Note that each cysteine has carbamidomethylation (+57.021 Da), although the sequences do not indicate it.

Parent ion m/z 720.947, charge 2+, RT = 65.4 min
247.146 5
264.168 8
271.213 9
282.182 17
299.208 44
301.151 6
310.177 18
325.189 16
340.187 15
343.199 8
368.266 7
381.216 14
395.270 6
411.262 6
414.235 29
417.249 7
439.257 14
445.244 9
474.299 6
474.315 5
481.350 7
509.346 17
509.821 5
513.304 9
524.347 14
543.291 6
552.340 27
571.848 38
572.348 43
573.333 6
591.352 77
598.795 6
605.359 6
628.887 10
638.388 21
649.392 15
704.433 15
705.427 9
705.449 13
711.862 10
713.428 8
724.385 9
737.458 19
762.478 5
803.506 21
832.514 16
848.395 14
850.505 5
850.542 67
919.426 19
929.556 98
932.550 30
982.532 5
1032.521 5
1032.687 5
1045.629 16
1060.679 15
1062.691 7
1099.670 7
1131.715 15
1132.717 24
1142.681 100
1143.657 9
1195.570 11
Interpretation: KGIPIEVLPIAYK (0.99)
Modifications: none
Elemental formula: C70H117N15O17
Theoretical neutral mass: 1439.8752 Da
Intensity explained: 62%
Bonds covered: 9 of 12
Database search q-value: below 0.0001
Precursor neutral mass: 1439.879 Da
Stretches of unproven order: K1-I3, Y12-K13
Assignments:
- 1142.681: y10
- 591.352: y5
- 850.542: b8
- 299.208: b3
- 572.348: y10++ isotope
- 571.848: y10++
- 932.550: y8
- 552.340: PIEVL internal
- 803.506: y7
- 638.388: b6
- 737.458: b7
- 310.177: y2
- 282.182: b3-NH3
- 509.346: b5
- 1045.629: y9
- 649.392: PIEVLP internal
- 340.187: PIE internal
- 704.433: y6
- 1131.715: b11
- 1060.679: b10
- 439.257: PIEV internal
- 381.216: y3
- 445.244: PIAY internal
- 271.213: a3
- 481.350: a5
- 474.299: b9++
- 395.270: LPIA internal
- 1032.687: a10
Another precursor seems to contribute: LTQAVPGQLFIVR, 2+, precursor 721.43. Ions: b3 343.199, b4 414.235, b5 513.304, y8 929.556, y10 1099.670

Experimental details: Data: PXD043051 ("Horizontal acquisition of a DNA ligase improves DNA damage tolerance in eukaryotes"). The sample analysed here came from Adineta vaga. The sample: material: whole animal soluble protein extract. Proteins were subjected to digestion with trypsin. The peptides were measured on timsTOF Pro.